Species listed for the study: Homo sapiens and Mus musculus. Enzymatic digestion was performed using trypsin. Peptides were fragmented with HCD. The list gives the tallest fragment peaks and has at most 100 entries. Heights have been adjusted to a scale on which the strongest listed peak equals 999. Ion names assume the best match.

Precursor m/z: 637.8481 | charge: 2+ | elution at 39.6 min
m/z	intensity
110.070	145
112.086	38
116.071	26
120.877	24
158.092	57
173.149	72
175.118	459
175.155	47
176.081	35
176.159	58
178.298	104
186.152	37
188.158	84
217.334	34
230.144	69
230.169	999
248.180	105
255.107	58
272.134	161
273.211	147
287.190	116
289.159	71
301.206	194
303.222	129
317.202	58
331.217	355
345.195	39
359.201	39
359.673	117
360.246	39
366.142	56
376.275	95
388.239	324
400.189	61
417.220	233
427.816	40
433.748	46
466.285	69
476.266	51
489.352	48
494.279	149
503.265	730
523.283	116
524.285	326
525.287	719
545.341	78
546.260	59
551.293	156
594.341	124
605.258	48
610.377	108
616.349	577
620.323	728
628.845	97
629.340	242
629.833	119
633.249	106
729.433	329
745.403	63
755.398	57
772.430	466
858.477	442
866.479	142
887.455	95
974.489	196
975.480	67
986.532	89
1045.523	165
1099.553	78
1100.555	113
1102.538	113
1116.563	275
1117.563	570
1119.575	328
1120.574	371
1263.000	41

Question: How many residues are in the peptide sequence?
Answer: It has 9 residues.

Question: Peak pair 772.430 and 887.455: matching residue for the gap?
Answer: They sit 115.025 apart, and that matches aspartate (D) (residue mass 115.027).

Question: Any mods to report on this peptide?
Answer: Yes, specifically a TMT 6/10/11-plex tag on the N-terminus.

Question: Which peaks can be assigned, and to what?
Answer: 175.118 (y1 +R) | 289.159 (y2 +N) | 417.220 (y3 +Q) | 546.260 (y4 +E) | 772.430 (y6 +LL) | 887.455 (y7 +D) | 974.489 (y8 +S) | 301.206 (b1 +(tmt)-A) | 388.239 (b2 +S) | 503.265 (b3 +D) | 616.349 (b4 +L) | 729.433 (b5 +L) | 858.477 (b6 +E) | 986.532 (b7 +Q) | 158.092 (y1-NH3) | 272.134 (y2-NH3) | 400.189 (y3-NH3) | 755.398 (y6-NH3) | 273.211 (a1) | 360.246 (a2) | 628.845 (parent-H2O^2) | 629.340 (parent-NH3^2) | 112.086 (imm R-NH3) | 230.169 (intact tag)

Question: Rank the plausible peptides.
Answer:
* (tmt)-ASDLLEQNR - 99%

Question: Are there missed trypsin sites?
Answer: None.

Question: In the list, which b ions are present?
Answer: b1, b2, b3, b4, b5, b6 and b7.

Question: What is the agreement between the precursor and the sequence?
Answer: The calculated m/z is 637.8487, so the error is -1.0 ppm.